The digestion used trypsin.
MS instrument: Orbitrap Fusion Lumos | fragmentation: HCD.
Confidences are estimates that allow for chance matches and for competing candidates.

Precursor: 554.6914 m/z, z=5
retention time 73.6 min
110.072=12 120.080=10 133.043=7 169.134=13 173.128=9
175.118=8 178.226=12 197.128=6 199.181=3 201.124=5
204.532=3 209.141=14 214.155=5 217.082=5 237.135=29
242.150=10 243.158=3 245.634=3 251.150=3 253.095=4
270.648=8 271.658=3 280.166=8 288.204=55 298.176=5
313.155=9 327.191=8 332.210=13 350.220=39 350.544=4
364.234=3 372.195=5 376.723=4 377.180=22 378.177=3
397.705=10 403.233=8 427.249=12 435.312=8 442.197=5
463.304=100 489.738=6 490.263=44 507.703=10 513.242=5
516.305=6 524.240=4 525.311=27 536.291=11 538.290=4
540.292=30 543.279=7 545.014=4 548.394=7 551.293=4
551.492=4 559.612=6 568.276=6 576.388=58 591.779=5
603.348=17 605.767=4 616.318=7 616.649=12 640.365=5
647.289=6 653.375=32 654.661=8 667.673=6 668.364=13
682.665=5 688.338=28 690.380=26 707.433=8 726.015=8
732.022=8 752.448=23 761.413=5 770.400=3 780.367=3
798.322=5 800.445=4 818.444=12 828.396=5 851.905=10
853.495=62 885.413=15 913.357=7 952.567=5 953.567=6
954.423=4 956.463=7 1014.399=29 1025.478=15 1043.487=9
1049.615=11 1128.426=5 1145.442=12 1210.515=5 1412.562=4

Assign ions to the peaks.
y1 175.118
y2 288.204
y3 403.233
y4 540.292
y4²⁺ 270.648
y5 653.375
y5²⁺ 327.191
y6 752.448
y6²⁺ 376.723
y7 853.495
y7²⁺ 427.249
y8 952.567
y9 1049.615
y9²⁺ 525.311
y9³⁺ 350.544
y15³⁺ 559.612
y17³⁺ 616.318
y18³⁺ 654.661
y19³⁺ 688.338
y20³⁺ 732.022
b2 237.135
b3 350.220
b4 463.304
b5 576.388
b6 707.433
y9-H2O²⁺ 516.305
b3-H2O 332.210
b16-H2O²⁺ 851.905
a2 209.141
a4 435.312
a5 548.394
parent-NH3⁵⁺ 551.293
int. PV-CO 169.134
int. VT-CO 173.128
int. PV 197.128
int. VT 201.124
int. TD 217.082
int. LH 251.150
int. HD 253.095
int. PVT-H2O 280.166
int. PVT 298.176
imm(H) 110.072
parent-NH3⁵⁺ isotope 551.492
y17³⁺ isotope 616.649

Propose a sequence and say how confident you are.
HVIIIMTDGLHNM(ox)GGDPVTVIHDIR
Reliability: 95%

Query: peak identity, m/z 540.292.
For m/z 540.292, the assignment is y4: the last 4 residues (HDIR), charge 1+.

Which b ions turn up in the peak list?
b2, b3, b4, b5 and b6.

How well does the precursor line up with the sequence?
Against the calculated m/z of 554.6893, the error is +3.8 ppm.